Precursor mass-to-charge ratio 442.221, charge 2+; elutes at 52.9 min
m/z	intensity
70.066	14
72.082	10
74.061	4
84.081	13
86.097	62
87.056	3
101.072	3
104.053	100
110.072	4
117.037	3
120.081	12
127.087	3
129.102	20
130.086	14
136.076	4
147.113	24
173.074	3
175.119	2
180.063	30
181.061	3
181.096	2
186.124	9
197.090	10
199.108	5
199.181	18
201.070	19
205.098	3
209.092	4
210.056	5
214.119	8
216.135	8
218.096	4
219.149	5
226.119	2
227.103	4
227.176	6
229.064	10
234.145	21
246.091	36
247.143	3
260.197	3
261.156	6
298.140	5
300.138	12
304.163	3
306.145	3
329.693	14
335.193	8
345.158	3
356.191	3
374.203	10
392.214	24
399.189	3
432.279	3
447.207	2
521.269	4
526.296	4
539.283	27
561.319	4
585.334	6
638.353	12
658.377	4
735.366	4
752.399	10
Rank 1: MNVFGTSK (99%)
Modifications: none; Molecular formula: C38H62N10O12S; Bonds covered: 7 of 7; From protein: Calcium-transporting ATPase (sca-1, G5EEK8); Protein positions: 456-463; Species: Caenorhabditis elegans; Neutral mass: 882.427 Da; Stretches of unproven order: none
Explained peaks: 72.08 -> immonium V, 74.06 -> immonium T, 84.08 -> immonium K-NH3, 87.06 -> immonium N, 104.05 -> immonium M, 120.08 -> immonium F, 129.10 -> y_1-H2O, 130.09 -> y_1-NH3, 147.11 -> y_1, 186.12 -> internal NV-CO, 205.10 -> internal FG, 214.12 -> internal NV, 216.14 -> y_2-H2O, 218.10 -> a_2, 219.15 -> internal VF-CO, 229.06 -> b_2-NH3, 234.15 -> y_2, 246.09 -> b_2, 247.14 -> internal VF, 304.16 -> internal VFG, 306.15 -> internal FGT, 335.19 -> y_3, 345.16 -> b_3, 374.20 -> y_4-H2O, 392.21 -> y_4, 521.27 -> y_5-H2O, 539.28 -> y_5, 638.35 -> y_6, 735.37 -> y_7-NH3, 752.40 -> y_7

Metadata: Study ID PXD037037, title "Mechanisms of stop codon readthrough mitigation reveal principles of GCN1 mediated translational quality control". Organisms in this study: Caenorhabditis elegans and Homo sapiens. The protein sample was treated with trypsin for digestion. Run on Q Exactive HF, fragmented with HCD.